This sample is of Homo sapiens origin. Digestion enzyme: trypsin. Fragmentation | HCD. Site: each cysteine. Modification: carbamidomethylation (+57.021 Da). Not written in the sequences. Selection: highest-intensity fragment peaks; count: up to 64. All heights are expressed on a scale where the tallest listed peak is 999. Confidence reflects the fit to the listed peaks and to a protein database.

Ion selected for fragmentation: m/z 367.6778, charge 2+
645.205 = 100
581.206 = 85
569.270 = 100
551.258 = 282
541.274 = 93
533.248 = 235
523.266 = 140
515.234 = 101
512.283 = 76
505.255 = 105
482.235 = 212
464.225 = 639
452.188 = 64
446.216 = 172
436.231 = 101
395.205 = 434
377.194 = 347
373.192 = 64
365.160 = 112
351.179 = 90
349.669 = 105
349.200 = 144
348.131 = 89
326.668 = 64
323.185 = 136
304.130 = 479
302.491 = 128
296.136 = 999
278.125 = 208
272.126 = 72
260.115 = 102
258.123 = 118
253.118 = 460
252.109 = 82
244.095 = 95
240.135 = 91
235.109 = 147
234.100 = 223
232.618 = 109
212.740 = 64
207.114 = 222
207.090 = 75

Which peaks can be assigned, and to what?
253.118: y2+
296.136: b3+
395.205: b4+
482.235: b5+
569.270: b6+
235.109: y2-H2O+
278.125: b3-H2O+
377.194: b4-H2O+
464.225: b5-H2O+
232.618: b5-H2O++
551.258: b6-H2O+
541.274: a6+

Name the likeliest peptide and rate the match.
HGTVSSF, good, 95%

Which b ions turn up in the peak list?
b3, b4, b5 and b6.

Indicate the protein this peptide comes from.
Isoform C of Fibulin-1 (FBLN1, P23142-4), residues 665 to 671.

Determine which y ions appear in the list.
y2.

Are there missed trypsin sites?
Count: 0.